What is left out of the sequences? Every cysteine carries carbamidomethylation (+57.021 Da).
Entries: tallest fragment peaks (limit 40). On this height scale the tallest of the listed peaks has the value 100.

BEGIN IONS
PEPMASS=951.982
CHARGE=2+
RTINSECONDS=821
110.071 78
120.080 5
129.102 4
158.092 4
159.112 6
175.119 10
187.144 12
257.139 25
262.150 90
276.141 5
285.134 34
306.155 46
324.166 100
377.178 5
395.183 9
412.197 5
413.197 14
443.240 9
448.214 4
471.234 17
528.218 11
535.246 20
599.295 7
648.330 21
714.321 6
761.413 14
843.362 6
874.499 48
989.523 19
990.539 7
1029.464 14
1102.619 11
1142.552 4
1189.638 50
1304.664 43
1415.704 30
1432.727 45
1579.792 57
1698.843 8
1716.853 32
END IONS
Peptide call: SVHFQDSLDLILSADSR - 0.99
Formula: C82H131N23O29 | Calculated mass: 1901.9483 Da | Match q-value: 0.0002 | Precursor neutral mass: 1901.949 Da | Order taken from the database: S1-V2
Fragment ions: 110.071 [imm(H)], 120.080 [imm(F)], 158.092 [y1-NH3], 159.112 [a2], 175.119 [y1], 257.139 [int HF-CO], 262.150 [y2], 285.134 [int HF], 306.155 [b3-H2O], 324.166 [b3], 377.178 [y3], 443.240 [a4], 448.214 [y4], 471.234 [b4], 528.218 [int HFQD], 535.246 [y5], 599.295 [b5], 648.330 [y6], 714.321 [b6], 761.413 [y7], 874.499 [y8], 989.523 [y9], 1029.464 [b9], 1102.619 [y10], 1142.552 [b10], 1189.638 [y11], 1304.664 [y12], 1415.704 [y13-NH3], 1432.727 [y13], 1579.792 [y14], 1698.843 [y15-H2O], 1716.853 [y15]

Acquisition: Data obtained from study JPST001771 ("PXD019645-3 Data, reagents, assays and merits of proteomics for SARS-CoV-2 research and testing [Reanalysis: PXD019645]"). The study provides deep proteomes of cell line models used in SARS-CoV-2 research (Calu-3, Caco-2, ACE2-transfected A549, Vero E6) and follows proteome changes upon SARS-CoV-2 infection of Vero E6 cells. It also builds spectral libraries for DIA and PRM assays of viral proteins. Sample conditions: material: cells. The proteins underwent trypsin digestion. These spectra were measured on Orbitrap Fusion Lumos.